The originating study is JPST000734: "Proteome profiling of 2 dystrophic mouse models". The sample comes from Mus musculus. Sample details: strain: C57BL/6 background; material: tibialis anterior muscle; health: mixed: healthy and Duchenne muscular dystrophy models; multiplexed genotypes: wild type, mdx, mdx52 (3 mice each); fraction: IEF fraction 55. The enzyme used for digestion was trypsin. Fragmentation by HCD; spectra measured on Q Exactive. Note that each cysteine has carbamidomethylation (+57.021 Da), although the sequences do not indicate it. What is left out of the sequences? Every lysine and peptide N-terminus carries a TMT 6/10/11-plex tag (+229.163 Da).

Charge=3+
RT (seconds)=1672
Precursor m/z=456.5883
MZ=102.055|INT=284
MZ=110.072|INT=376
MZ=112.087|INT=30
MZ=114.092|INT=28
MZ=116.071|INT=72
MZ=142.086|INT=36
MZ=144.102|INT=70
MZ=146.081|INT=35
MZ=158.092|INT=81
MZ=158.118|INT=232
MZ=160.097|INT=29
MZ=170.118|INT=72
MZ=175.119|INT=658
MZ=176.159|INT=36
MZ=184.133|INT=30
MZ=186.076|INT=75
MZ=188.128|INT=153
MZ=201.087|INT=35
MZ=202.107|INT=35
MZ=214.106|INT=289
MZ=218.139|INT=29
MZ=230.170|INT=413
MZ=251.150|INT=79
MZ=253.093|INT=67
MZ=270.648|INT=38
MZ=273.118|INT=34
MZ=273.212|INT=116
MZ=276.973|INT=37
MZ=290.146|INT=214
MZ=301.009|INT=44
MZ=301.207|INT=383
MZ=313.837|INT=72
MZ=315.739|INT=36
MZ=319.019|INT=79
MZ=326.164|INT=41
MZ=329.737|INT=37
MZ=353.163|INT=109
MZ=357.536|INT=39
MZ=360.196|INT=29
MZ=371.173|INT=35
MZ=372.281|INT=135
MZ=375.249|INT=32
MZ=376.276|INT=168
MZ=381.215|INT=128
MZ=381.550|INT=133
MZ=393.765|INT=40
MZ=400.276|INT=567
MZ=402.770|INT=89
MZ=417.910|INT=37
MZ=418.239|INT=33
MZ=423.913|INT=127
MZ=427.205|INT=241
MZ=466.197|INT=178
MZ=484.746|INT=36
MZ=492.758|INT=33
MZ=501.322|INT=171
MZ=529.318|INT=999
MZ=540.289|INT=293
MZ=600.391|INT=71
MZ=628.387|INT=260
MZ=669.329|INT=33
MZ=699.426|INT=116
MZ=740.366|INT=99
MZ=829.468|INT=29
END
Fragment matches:
102.055  Imm-E
110.072  Imm-H
112.087  Imm-R-NH3
158.092  y1-NH3+
175.119  y1+
201.087  internal AE
214.106  y3++
230.170  intact tag
251.150  internal LH
253.093  internal HD
270.648  y4++
273.118  y2-NH3+
273.212  a1+
290.146  y2+
301.207  b1+
326.164  y5-H2O++
372.281  a2+
400.276  b2+
427.205  y3+
484.746  y8++
501.322  a3+
529.318  b3+
540.289  y4+
600.391  a4+
628.387  b4+
669.329  y5+
699.426  b5+
740.366  y6+
Call: AVEVAELHDR (prob. 99%)
Chemical formula: C56[13C]4H99N16[15N]O19
Theoretical neutral mass: 1366.7408 Da
Precursor mass error: +1.7 ppm
Intensity explained: 71%
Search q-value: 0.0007
Observed mass: 1366.743 Da
Order not fixed by the main ion series: none